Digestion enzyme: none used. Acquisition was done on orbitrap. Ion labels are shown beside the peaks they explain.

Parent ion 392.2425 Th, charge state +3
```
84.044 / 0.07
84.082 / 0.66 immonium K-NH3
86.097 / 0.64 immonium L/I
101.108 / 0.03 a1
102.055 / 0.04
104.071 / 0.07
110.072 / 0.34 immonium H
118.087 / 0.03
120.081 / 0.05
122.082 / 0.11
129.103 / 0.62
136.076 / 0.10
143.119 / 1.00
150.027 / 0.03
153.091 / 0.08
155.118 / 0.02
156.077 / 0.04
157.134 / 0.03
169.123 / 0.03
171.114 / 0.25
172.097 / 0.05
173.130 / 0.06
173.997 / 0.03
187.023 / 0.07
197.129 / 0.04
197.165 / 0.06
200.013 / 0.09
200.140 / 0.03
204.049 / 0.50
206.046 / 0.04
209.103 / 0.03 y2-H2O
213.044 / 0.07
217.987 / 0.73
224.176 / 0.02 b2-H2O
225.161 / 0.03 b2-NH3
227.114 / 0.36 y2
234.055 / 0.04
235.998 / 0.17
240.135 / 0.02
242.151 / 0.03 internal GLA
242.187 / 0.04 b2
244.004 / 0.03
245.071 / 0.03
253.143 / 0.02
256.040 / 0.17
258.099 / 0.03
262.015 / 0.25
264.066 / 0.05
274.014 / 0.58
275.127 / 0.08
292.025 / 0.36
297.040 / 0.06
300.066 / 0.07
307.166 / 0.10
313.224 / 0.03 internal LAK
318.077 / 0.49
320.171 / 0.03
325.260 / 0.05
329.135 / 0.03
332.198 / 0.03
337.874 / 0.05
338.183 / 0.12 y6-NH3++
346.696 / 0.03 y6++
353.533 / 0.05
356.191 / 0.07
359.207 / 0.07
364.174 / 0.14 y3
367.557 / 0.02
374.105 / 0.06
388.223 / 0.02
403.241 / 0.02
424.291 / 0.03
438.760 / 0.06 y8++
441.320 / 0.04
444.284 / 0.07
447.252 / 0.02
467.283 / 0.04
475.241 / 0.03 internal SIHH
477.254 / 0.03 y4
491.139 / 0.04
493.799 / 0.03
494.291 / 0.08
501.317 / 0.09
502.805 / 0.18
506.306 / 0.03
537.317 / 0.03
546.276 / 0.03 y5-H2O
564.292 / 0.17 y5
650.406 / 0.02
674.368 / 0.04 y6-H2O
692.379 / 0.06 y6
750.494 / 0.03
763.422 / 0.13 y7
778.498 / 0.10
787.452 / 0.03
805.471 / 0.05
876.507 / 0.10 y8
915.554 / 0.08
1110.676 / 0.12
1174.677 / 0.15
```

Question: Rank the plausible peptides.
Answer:
#1 KLGLAKSIHHA (0.99)

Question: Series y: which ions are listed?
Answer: y2, y3, y4, y5, y6, y7 and y8.

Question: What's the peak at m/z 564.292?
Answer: Peak m/z 564.292 -> y5: the last 5 residues (SIHHA), charge 1+.

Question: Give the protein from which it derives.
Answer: Small ribosomal subunit protein uS4 (RPS9, P46781), residues 116 to 126.

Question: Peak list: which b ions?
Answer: b2.